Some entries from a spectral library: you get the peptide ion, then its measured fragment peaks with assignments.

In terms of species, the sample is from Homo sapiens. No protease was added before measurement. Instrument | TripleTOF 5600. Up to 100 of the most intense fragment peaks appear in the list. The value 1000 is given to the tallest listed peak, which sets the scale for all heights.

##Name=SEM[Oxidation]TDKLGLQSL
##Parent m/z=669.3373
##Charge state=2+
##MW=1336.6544
peak_mz,Abund,ion
84.060,592,
86.099,423,imm. L/I
129.105,231,
132.103,216,y1
139.133,271,
173.133,221,
189.092,493,a2
201.123,224,y2-H2O
217.085,951,b2
219.134,1000,y2
231.086,256,
234.103,192,
243.109,395,
249.092,229,
329.183,490,y3-H2O
341.186,239,
346.107,239,b3-H2O
347.194,240,y3
364.122,595,b3
371.213,363,
381.141,243,
383.148,243,
387.719,295,
391.140,183,
397.162,184,
410.205,312,
431.279,435,
441.187,187,
442.261,187,y4-H2O
451.265,313,
458.249,251,
468.247,189,
478.245,254,
487.219,191,
499.310,320,
523.303,194,
531.228,194,
539.305,354,
551.260,392,b10-H2O²⁺
552.786,196,y10-NH3²⁺
560.264,361,b10²⁺
563.182,172,
580.257,174,
589.275,176,
597.371,266,
598.320,266,
609.233,178,
610.357,201,
616.258,201,
630.394,270,y6
644.297,203,b6-CH4SO
666.318,199,
708.292,377,b6
711.402,333,
728.418,196,
733.434,211,
755.343,200,
756.438,283,
758.473,284,y7
777.388,214,
793.433,206,
803.366,207,b7-H2O
821.396,218,
839.480,219,
841.388,214,
841.512,213,
851.458,293,
859.452,216,
860.358,221,
867.502,218,
878.362,219,
879.505,593,
885.500,297,
889.284,221,
893.315,224,
903.452,447,
909.476,249,
917.421,225,
927.481,302,b9-CH4SO
957.529,305,y9-NH3
963.478,350,
966.524,257,
974.562,537,y9
981.369,236,
989.421,231,
990.479,356,
991.472,837,b9
1008.514,388,
1039.529,235,
1041.501,235,
1095.455,240,
1119.516,483,b10
1121.599,260,y10
1141.572,243,
1188.550,412,b11-H2O
1211.601,249,
1255.698,421,
1319.659,430,
1627.755,471,
1888.891,303,
END
ID confidence: 99%

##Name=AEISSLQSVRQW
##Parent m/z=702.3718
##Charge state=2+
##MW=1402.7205
peak_mz,Abund,ion
84.084,857,
129.103,665,
139.133,180,
143.159,135,
171.194,275,
173.098,586,
195.116,154,
201.094,574,
203.107,140,
211.086,156,
238.136,107,
240.151,268,
271.152,192,
279.183,145,
314.193,115,
334.177,234,
338.222,117,
340.128,198,
356.163,119,
363.228,150,
369.187,187,
373.220,401,
398.214,124,
416.207,257,
429.286,155,
433.191,155,
442.251,129,
448.234,130,
451.259,156,
452.212,130,
453.197,156,
473.232,158,
489.264,604,y3
504.266,136,
515.296,107,
519.284,107,
529.262,108,
541.357,108,
543.300,163,
553.249,142,
567.224,110,
569.326,152,
571.303,165,y4-NH3
588.326,111,y4
591.314,166,b11-H2O²⁺
595.185,111,
597.319,147,
610.276,112,
615.669,112,
638.368,113,
643.415,170,
652.233,154,
654.892,114,
658.324,227,y5-NH3
663.302,114,
674.001,114,
675.360,458,y5
677.395,115,
704.102,116,
704.681,160,
705.399,116,
731.377,164,
733.840,164,
736.654,117,
739.401,117,
755.395,167,
759.282,118,
769.455,119,
779.383,185,
784.980,119,
793.464,120,
799.455,120,
800.408,188,
803.423,662,y6
805.167,120,
829.479,177,
856.738,123,
862.367,123,
871.061,123,
916.500,313,y7
918.394,125,
925.470,126,
965.453,128,
967.599,255,
1003.518,323,y8
1016.825,195,
1020.650,130,
1027.503,130,
1070.560,210,
1090.545,1000,y9
1099.559,134,
1116.628,135,
1163.579,239,
1205.644,115,
1568.766,178,
1580.691,233,
1627.985,237,
1716.862,198,
1793.932,248,
1842.986,251,
END
ID confidence: 99%